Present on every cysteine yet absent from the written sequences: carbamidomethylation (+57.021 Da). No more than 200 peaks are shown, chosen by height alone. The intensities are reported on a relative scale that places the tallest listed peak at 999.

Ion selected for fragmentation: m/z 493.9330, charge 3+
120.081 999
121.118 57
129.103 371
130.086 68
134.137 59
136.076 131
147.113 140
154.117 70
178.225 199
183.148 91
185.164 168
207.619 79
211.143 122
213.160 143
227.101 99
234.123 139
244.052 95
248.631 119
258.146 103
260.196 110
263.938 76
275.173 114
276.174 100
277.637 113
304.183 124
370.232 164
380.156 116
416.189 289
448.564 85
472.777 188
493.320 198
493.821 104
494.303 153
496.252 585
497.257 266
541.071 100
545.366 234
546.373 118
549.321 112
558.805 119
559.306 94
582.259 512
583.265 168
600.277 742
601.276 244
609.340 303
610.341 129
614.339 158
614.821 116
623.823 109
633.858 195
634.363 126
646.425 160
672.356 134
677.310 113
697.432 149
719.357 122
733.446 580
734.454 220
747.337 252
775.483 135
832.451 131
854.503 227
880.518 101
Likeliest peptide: DRGSPSFSTTALLK
P(correct): 0.99
Lower-ranked matches: -
Modifications: none
Molecular formula: C64H106N18O22
Explained intensity: 44%
Backbone bonds with an ion: 7 of 13
Protein's organism: Mus musculus
Measured neutral mass: 1478.777 Da
Order not shown by the fragments: D1-S4, P5-S6, T10-L12
Interpreted peaks: F immonium (120.081), b6 (600.277), y7 (733.446), b6-H2O (582.259), y1-H2O (129.103), b4 (416.189), b7 (747.337), b6 isotope (601.276), y5 (545.366), y7 isotope (734.454), b6-H2O isotope (583.265), y6 (646.425), y1 (147.113), y5 isotope (546.373), y2 (260.196), y8 (880.518), y1-NH3 (130.086)

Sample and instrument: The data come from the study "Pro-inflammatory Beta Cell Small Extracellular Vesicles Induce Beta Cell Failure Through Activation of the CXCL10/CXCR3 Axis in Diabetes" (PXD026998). This sample is of Mus musculus origin. Sample conditions: strain: MIN6; material: small extracellular vesicles from beta cells. Proteolysis: trypsin. The mass spectrometer used was Orbitrap Fusion Lumos, with HCD as the fragmentation method.